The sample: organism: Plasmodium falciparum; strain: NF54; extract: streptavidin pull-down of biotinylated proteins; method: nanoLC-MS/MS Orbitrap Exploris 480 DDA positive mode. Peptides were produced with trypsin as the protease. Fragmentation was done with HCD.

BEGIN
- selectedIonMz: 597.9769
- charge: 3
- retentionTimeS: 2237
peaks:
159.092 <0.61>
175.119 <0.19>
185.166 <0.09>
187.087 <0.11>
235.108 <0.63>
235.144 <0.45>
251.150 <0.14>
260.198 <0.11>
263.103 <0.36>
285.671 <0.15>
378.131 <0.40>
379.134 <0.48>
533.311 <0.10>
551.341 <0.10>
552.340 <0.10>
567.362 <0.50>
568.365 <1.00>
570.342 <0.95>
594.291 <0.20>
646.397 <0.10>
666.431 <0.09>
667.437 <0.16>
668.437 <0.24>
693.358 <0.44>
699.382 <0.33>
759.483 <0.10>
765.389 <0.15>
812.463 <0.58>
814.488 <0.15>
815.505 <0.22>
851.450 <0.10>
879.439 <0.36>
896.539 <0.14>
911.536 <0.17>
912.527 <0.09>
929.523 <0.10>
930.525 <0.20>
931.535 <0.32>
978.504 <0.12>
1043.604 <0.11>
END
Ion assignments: 235.144 is a2, 765.389 is y12++, 896.539 is y7, 1043.604 is y8, 260.198 is y2, 759.483 is y6, 533.311 is y4, 646.397 is y5
Leading candidate: VYNNEEFHILC[Carbamidomethyl]LLK, probability 0.90
Modifications: carbamidomethylation on C11
Error: +3.5 ppm
Cleavages seen: 7 of 13
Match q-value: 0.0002
Residues the ladder does not order: V1-Y2, N3-E6, C11-L12, L13-K14
Probable co-eluting peptide: HLEVDVWVIEPQGLR (3+), giving 175.119 is y1, 251.150 is b2, 594.291 is b5, 693.358 is b6, 699.382 is y6, 812.463 is y7, 879.439 is b7, 911.536 is y8, 978.504 is b8